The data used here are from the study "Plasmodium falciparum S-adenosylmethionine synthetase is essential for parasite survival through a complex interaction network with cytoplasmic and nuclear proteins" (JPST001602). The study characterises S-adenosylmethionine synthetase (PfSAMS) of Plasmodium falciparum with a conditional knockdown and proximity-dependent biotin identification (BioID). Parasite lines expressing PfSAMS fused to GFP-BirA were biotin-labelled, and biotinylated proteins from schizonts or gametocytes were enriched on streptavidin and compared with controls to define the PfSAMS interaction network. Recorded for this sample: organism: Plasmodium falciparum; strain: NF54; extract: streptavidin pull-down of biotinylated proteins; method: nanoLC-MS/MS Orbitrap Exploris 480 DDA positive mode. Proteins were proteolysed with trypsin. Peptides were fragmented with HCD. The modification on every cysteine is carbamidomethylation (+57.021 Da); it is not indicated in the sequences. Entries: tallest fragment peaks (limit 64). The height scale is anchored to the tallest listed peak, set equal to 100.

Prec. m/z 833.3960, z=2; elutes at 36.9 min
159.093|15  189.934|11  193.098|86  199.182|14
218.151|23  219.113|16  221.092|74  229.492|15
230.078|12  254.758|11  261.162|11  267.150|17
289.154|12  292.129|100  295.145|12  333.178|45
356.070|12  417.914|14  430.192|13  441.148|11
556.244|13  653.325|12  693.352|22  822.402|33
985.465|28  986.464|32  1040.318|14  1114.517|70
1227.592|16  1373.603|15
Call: GYAFLEYENFVDAK
Est. probability: 0.99
Close rivals: n/a
Mods: none | Elemental formula: C79H108N16O24 | Intensity explained: 71% | Bonds covered: 9 of 13 | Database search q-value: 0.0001 | Neutral mass: 1664.777 Da | Stretches of unproven order: G1-Y2, N9-V11, A13-K14
Fragment assignments:
218.151: y2
333.178: y3
693.352: y6
822.402: y7
985.465: y8
1114.517: y9
1227.592: y10
221.092: b2
292.129: b3
193.098: a2
219.113: internal AF
261.162: internal FL
986.464: y8 M+1